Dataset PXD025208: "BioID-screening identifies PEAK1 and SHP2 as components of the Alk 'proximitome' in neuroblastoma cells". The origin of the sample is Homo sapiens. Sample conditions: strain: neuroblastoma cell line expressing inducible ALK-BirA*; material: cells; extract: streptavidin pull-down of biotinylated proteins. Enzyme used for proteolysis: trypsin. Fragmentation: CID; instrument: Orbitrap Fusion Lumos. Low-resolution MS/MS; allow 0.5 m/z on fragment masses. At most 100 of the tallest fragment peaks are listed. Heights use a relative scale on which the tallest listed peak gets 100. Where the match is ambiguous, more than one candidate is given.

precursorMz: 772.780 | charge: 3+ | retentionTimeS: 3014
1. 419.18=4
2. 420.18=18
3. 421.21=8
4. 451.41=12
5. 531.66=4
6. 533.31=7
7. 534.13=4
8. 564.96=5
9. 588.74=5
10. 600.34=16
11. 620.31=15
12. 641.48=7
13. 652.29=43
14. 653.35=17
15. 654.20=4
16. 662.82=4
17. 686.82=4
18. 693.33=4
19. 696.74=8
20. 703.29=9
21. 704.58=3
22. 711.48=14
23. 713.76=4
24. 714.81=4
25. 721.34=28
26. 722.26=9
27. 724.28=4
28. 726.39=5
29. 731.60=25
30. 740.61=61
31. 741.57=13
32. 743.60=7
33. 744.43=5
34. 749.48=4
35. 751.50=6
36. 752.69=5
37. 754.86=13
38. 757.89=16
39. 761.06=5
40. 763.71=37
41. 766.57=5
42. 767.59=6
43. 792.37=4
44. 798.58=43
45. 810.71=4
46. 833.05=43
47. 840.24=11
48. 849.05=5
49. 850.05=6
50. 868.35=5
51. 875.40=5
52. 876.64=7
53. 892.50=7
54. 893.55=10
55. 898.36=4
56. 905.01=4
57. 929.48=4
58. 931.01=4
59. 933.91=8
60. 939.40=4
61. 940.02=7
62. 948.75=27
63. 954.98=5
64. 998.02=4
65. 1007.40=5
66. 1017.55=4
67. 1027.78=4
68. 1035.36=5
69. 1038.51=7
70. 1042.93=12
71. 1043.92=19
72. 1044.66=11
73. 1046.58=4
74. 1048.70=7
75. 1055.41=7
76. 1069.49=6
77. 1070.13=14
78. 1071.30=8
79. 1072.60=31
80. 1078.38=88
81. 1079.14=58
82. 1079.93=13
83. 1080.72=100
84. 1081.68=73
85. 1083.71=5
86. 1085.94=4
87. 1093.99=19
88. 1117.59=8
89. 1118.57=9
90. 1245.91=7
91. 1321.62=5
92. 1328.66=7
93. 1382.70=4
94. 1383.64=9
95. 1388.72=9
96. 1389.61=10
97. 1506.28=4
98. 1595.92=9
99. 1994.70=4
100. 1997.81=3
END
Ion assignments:
- 420.18: b1
- 451.41: y1
- 533.31: b2
- 600.34: y6^2+
- 620.31: b3
- 652.29: y4
- 653.35: y4 isotope
- 703.29: b4-H2O
- 721.34: b4 or y8^2+
- 798.58: y10^2+
- 833.05: b10^2+
- 840.24: y11-H2O^2+ or y11-NH3^2+
- 849.05: y11^2+
- 875.40: b6
- 876.64: b11^2+
- 892.50: y12^2+
- 905.01: b12^2+
- 948.75: y13^2+
- 1117.59: b8
- 1328.66: y7
- 1595.92: y10
Proposed peptides:
- (tmtpro)-DLSTPGLEK(tmtpro)DSGGK(tmtpro) (0.99)
PTMs: a TMTpro tag on the N-terminus, a TMTpro tag on K9 and a TMTpro tag on K14
Bond coverage: 11 of 13
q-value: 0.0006
Species: Homo sapiens
Precursor neutral mass: 2315.318 Da
Order taken from the database: P5-G6, K9-D10